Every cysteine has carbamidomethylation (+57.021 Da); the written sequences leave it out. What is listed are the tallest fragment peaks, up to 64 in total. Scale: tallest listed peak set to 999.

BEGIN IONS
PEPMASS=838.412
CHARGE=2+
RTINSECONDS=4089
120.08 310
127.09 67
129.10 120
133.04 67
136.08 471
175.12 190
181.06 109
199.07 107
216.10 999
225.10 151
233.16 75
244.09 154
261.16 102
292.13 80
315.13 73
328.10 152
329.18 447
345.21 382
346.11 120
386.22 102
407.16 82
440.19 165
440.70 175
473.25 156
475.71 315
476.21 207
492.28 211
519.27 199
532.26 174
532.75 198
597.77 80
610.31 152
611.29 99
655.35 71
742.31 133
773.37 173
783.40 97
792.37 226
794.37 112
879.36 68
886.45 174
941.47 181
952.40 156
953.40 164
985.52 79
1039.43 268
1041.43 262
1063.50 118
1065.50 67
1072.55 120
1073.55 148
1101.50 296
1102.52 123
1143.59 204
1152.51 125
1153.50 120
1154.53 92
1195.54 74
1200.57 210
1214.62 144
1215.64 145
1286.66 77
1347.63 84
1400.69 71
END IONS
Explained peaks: immonium F (120.08) | y1-H2O+ (129.10) | immonium C(cam) (133.04) | immonium Y (136.08) | b2-NH3+ (199.07) | b2+ (216.10) | int. GAY (292.13) | b3+ (329.18) | y3+ (345.21) | y4+ (492.28) | y5+ (655.35) | y7+ (783.40) | b7+ (792.37) | y9+ (941.47) | y10+ (1101.50) | y11+ (1200.57) | y12+ (1347.63)
Proposed peptide: SQLFVCGTGAYFPTK (very high)
Backbone bonds with an ion: 10 of 14
Neutral mass: 1674.809 Da

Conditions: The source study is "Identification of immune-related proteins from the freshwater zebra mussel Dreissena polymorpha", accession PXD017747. The sample was prepared from Dreissena polymorpha. Enzyme used for proteolysis: trypsin. Run on Q Exactive HF.